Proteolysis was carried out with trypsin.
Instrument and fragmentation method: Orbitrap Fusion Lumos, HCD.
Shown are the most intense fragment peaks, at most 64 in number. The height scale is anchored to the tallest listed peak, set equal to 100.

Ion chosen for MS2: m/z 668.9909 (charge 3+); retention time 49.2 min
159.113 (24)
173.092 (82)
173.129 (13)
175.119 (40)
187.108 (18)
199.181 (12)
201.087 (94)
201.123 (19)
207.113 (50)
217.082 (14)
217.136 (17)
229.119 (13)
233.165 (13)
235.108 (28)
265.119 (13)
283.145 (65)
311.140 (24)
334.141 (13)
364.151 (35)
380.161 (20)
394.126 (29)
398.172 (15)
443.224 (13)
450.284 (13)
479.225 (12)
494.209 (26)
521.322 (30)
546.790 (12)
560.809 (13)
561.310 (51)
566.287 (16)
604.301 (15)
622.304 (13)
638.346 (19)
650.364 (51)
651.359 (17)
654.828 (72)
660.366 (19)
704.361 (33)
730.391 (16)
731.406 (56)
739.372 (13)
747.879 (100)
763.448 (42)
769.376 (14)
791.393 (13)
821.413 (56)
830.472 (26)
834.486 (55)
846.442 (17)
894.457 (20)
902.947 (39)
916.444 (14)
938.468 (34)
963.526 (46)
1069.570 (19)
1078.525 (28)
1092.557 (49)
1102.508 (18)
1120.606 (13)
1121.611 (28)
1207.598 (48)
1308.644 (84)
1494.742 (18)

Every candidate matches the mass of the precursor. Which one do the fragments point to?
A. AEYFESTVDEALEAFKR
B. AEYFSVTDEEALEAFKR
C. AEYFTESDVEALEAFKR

Best fit: B
For the b and y ions, the match counts are 13 for A, 19 for B and 13 for C.

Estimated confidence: 0.99
Assignments:
y1: 175.12
y3: 450.28
y4: 521.32
y5: 650.36
y6: 763.45
y7: 834.49
y8: 963.53
y9++: 546.79
y10: 1207.60
y10++: 604.30
y11: 1308.64
y11++: 654.83
y12++: 704.36
y13: 1494.74
y13++: 747.88
y14++: 821.41
y15++: 902.95
b2: 201.09
b3: 364.15
a2: 173.09
internal SV-CO: 159.11
internal VT-CO: 173.13
internal SV: 187.11
internal VT: 201.12
internal FS-CO: 207.11
internal TD: 217.08
internal FS: 235.11
internal YF-CO: 283.15
internal YF: 311.14
internal YFS-H2O: 380.16
internal YFS: 398.17